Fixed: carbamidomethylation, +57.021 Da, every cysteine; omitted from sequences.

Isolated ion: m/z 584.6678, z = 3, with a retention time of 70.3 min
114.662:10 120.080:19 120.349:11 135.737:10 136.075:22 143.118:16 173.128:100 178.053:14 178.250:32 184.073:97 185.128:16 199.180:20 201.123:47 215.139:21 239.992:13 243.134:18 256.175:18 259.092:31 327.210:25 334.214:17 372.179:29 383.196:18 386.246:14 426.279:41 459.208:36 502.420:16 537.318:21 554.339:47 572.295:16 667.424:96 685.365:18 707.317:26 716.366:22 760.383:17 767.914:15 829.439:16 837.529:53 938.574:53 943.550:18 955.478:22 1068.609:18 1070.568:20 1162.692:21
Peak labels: {"y2-NH3++": 120.080, "a2": 173.128, "b2": 201.123, "internal-EL-CO": 215.139, "internal-EL": 243.134, "y2": 256.175, "internal-EE": 259.092, "y3": 327.210, "y6++": 334.214, "internal-EEL": 372.179, "y4": 426.279, "b4": 459.208, "y5-NH3": 537.318, "y5": 554.339, "b5": 572.295, "y6": 667.424, "y8": 837.529, "y9": 938.574, "y11-H2O": 1162.692}
ID: TVEELLETGLIQVATK[+8.0142]
Probability: 99%
Not ruled out: none found
Calculated monoisotopic mass: 1750.9808 Da
From protein: Kinectin (KTN1, Q86UP2)
Position in protein: 746-761
Taxon: Homo sapiens

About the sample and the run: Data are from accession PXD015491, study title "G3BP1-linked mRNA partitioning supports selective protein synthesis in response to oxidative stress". This sample is of Homo sapiens origin. Experimental condition: strain: PC-3; material: cells; extract: streptavidin pull-down of APEX-biotinylated proteins; silac mix: light empty-vector APEX control and heavy APEX-G3BP1. The sample was digested using trypsin. Instrument used: Orbitrap Fusion Lumos. Fragmentation used: HCD.